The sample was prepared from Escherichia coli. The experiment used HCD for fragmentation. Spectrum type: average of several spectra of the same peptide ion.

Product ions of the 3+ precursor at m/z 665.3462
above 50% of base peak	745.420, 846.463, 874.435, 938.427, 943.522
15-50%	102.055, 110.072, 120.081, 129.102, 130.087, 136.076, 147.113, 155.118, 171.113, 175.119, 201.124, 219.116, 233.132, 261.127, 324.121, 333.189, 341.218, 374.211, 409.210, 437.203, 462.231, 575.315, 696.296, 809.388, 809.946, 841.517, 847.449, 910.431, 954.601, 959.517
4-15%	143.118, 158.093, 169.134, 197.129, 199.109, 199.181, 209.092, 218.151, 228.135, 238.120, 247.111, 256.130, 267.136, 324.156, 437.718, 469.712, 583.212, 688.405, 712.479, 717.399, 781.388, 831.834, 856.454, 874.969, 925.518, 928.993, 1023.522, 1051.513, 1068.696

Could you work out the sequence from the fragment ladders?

Precursor m/z 665.3462, charge 3+, neutral mass 1993.017 Da.

From the C-terminus, the y series, with water plus one proton (19.018) as its origin:
y1 175.119: +156.101 = R
y3 333.189: +158.070 = a gap, perhaps A + S, or G + T
y4 462.231: +129.042 = E
y5 575.315: +113.084 = L/I
y6 688.405: +113.090 = L/I
y7 745.420: +57.015 = G
y8 846.463: +101.043 = T
y9 943.522: +97.059 = P
Last y ion to MH+: 1050.50 = a gap of unknown composition

b series, read from the N-terminus, starting from a proton (1.007):
b2 247.111: +246.104 = a gap, perhaps M(+15.99) + V
b 583.212: +336.101 = a gap of unknown composition
b 696.296: +113.084 = L/I
b 809.388: +113.092 = L/I
b 938.427: +129.039 = E
b 1051.513: +113.086 = L/I

Sequence with mass gaps: <246.104><336.101>LLELPTGLLE<158.070>R. L = Leu or Ile.

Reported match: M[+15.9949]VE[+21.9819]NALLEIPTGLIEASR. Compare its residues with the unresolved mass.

Gap 246.104 -> M[+15.9949]V (246.104)
Gap 336.101 -> E[+21.9819]NA (336.105)
Gap 158.070 -> AS (158.069)
Peptide mass: 1993.017 Da (calculated).

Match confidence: secure
Matched peaks:
175.119	y1+
333.189	y3+
462.231	y4+
575.315	y5+
688.405	y6+
745.420	y7+
846.463	y8+
943.522	y9+
247.111	b2+
583.212	b5+
696.296	b6+
809.388	b7+
938.427	b8+
1051.513	b9+
158.093	y1-NH3+
925.518	y9-H2O+
874.435	b8-CH4SO+
219.116	a2+
781.388	a7+
910.431	a8+
1023.522	a9+
143.118	internal GL-CO
171.113	internal GL
199.109	internal PT
238.120	internal PTG-H2O
256.130	internal PTG
102.055	Imm-E